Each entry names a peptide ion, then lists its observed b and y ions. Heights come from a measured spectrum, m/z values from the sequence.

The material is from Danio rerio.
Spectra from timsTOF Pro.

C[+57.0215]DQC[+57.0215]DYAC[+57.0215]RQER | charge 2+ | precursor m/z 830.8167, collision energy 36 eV
276.065 100 b2
404.123 71 b3
432.220 98 y3
564.154 24 b4
588.321 24 y4
679.181 87 b5
748.352 24 y5
982.452 27 y7
1097.479 20 y8

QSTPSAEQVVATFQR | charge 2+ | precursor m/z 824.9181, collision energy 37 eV
216.098 5 b2
303.178 22 y2
317.146 32 b3
414.198 5 b4
450.246 47 y3
501.230 14 b5
551.294 53 y4
572.267 15 b6
622.331 71 y5
701.310 20 b7
721.399 100 y6
820.468 31 y7
829.369 21 b8
948.526 34 y8
1027.505 12 b10
1077.569 26 y9
1098.543 5 b11
1148.606 11 y10
1199.590 22 b12
1235.638 5 y11
1332.691 21 y12
1433.738 5 y13

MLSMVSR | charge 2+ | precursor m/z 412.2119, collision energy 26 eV
245.132 31 b2
262.151 14 y2
332.164 8 b3
361.219 24 y3
492.260 19 y4
562.273 15 b5
579.292 100 y5
692.376 24 y6

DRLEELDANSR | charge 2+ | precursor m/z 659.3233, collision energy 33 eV
262.151 4 y2
272.135 5 b2
385.219 5 b3
447.231 100 y4
514.262 4 b4
562.258 31 y5
643.305 29 b5
675.342 26 y6
756.389 19 b6
804.385 15 y7
871.416 52 b7
933.427 4 y8
942.453 8 b8
1046.511 4 y9
1056.496 12 b9
1143.528 8 b10

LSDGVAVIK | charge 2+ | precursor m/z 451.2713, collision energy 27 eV
260.197 92 y2
316.150 21 b3
359.265 97 y3
373.172 100 b4
430.302 76 y4
472.240 74 b5
529.371 76 y5
543.277 47 b6
586.392 63 y6
642.346 29 b7
701.419 61 y7
788.451 66 y8

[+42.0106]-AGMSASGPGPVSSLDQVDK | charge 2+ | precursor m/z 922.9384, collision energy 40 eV
262.140 90 y2
302.117 45 b3
361.208 48 y3
389.149 61 b4
460.186 58 b5
489.267 30 y4
547.218 90 b6
604.240 60 b7
604.294 27 y5
701.292 43 b8
717.378 31 y6
758.314 29 b9
804.410 52 y7
891.442 100 y8
954.435 26 b11
990.510 42 y9
1041.467 42 b12
1087.563 16 y10
1144.584 12 y11
1241.637 34 y12
1298.659 73 y13
1385.691 26 y14
1456.728 66 y15

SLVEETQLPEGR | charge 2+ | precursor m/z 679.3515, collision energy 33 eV
300.192 40 b3
361.183 54 y3
429.234 68 b4
458.236 100 y4
558.277 44 b5
571.320 88 y5
659.325 12 b6
699.378 62 y6
787.383 51 b7
800.426 36 y7
900.467 29 b8
929.469 40 y8
1058.511 47 y9
1157.580 14 y10

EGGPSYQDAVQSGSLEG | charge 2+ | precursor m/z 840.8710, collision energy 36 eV
318.166 100 y3
341.146 57 b4
405.198 75 y4
428.178 87 b5
549.251 89 y6
591.241 70 b6
677.310 89 y7
719.299 33 b7
776.378 71 y8
834.326 35 b8
905.364 70 b9
962.443 48 y10
1004.432 90 b10
1132.491 52 b11
1219.523 49 b12
1276.544 16 b13

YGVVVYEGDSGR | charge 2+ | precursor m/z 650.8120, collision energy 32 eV
221.092 55 b2
232.140 81 y2
319.172 100 y3
320.160 75 b3
419.229 46 b4
434.199 24 y4
491.221 36 y5
518.297 23 b5
620.263 44 y6
681.361 9 b6
783.327 64 y7
867.425 29 b8
882.395 29 y8
981.464 26 y9
982.452 21 b9
1137.553 21 y11

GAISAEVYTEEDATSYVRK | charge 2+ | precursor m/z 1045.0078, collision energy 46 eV
303.214 28 y2
329.182 53 b4
400.219 57 b5
529.262 45 b6
565.346 55 y4
628.330 100 b7
652.378 11 y5
753.425 9 y6
791.393 60 b8
824.462 40 y7
939.489 14 y8
1068.532 48 y9
1197.575 40 y10

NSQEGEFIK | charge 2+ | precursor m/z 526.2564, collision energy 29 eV
260.197 88 y2
330.141 86 b3
407.265 81 y3
536.308 100 y4
593.329 44 y5
722.372 93 y6
850.430 47 y7
937.463 88 y8

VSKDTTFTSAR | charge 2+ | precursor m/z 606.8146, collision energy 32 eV
246.156 98 y2
315.203 33 b3
333.188 50 y3
430.230 78 b4
434.236 54 y4
531.277 34 b5
581.304 100 y5
632.325 21 b6
682.352 93 y6
783.400 56 y7
880.441 26 b8
898.427 29 y8
1026.521 18 y9
1038.510 22 b10
1113.553 17 y10

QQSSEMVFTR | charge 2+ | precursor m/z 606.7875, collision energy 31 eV
257.124 56 b2
276.167 44 y2
344.156 22 b3
423.235 100 y3
522.303 79 y4
560.231 26 b5
653.344 81 y5
782.387 42 y6
790.340 36 b7
869.419 19 y7
956.451 70 y8
1084.509 11 y9